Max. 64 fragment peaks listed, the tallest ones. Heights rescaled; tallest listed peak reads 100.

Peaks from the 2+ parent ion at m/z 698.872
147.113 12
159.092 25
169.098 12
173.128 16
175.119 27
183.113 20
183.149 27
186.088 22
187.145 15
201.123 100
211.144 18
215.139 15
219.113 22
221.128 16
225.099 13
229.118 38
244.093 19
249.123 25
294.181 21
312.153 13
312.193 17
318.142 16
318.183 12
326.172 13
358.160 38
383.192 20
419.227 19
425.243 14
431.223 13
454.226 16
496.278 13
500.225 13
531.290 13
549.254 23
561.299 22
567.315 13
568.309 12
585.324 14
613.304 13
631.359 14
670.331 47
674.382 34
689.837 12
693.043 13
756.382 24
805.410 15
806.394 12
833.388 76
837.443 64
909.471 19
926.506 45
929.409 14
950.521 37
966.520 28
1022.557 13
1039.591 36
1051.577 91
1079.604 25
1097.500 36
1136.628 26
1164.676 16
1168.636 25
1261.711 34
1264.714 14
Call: DLEIERPILGQN (confident)
Modifications: none
Calculated monoisotopic mass: 1395.7358 Da
Explained intensity: 30%
Cleavages seen: 7 of 11
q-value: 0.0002
Observed mass: 1395.729 Da
Order not fixed by the main ion series: D1-L2, E5-R6, P7-I8, Q11-N12
Fragment ions: 201.123 -> a(2), 229.118 -> b(2), 244.093 -> y(2)-NH3, 318.142 -> y(3), 358.160 -> b(3), 431.223 -> y(4), 756.382 -> b(6), 909.471 -> y(8)-NH3, 926.506 -> y(8), 966.520 -> b(8), 1022.557 -> y(9)-NH3, 1039.591 -> y(9), 1079.604 -> b(9), 1136.628 -> b(10), 1168.636 -> y(10)

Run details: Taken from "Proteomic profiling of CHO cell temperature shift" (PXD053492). This sample is of Cricetulus griseus origin. Cells were lysed in RIPA buffer with sonication, then digested with trypsin by semi-automated SP3. Peptides were separated by nano C18 reversed-phase LC with a 150 min gradient and analysed by Orbitrap DDA (top 20 HCD) in positive mode. The digesting enzyme was trypsin. Tandem mass spectra were obtained on Orbitrap Eclipse by means of HCD fragmentation.